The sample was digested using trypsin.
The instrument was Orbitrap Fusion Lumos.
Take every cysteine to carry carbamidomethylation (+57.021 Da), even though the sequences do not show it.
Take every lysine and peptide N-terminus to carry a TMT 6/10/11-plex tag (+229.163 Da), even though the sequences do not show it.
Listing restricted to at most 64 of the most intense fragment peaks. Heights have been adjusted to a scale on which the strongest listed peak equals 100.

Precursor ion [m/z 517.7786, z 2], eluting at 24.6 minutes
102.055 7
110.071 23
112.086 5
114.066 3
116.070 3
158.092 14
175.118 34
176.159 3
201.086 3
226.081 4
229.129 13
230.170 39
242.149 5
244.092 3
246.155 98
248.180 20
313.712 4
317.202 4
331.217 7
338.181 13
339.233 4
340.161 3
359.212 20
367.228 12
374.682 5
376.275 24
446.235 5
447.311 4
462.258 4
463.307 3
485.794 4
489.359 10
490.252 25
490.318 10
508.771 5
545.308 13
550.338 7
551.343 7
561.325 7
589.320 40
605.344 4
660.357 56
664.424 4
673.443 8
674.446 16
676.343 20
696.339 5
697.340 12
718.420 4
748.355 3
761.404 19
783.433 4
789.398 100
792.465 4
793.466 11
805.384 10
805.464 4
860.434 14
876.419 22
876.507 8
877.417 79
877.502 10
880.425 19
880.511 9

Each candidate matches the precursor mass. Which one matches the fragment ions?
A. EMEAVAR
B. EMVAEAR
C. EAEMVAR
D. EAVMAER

Chosen: B (EMVAEAR). Matched b and y ions per candidate: 8 for A, 11 for B, 6 for C and 5 for D.

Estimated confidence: near certain, 99%
Fragment matches: b5 (789.398), y2 (246.155), b4 (660.357), b3 (589.320), cleaved tag (230.170), y1 (175.118), b2 (490.252), y6 (676.343), b1 (359.212), a5 (761.404), b6 (860.434), y1-NH3 (158.092), y5 (545.308), y2-NH3 (229.129), a3 (561.325), E immonium (102.055), a1 (331.217), R-NH3 immonium (112.086), y4 (446.235), precursor-H2O 2+ (508.771), a2 (462.258), AE internal (201.086)